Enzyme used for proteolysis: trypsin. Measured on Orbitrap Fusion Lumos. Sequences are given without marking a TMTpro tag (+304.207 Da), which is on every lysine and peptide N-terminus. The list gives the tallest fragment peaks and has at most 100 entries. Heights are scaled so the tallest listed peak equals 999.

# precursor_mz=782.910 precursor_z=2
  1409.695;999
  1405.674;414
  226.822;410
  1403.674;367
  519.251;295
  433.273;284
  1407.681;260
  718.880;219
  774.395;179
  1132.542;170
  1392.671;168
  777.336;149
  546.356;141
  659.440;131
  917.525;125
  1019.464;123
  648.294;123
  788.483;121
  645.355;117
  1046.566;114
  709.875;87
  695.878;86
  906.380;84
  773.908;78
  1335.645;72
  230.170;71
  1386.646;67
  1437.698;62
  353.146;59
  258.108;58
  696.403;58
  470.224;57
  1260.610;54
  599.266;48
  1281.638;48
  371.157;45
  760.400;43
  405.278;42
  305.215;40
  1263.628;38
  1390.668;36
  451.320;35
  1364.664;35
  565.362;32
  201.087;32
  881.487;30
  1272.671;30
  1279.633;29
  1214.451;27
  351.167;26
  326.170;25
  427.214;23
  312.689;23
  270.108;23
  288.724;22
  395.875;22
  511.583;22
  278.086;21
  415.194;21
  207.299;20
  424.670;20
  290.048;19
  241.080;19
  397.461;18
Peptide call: QLLEEESREQ - 0.99
Calculated mass: 1563.8065 Da
Explained intensity: 37%
Bond coverage: 8 of 9
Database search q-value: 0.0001
Order not shown by the fragments: S7-R8
Peak labels:
y4: 519.251
y5: 648.294
y6: 777.336
y7: 906.380
y8: 1019.464
y9: 1132.542
b1: 433.273
b2: 546.356
b3: 659.440
b4: 788.483
b5: 917.525
b6: 1046.566
b8^2: 645.355
b9^2: 709.875
y2-H2O: 258.108
y3-NH3: 415.194
b8-NH3: 1272.671
a1: 405.278
p-H2O^2: 773.908
p-NH3^2: 774.395
tag ion: 305.215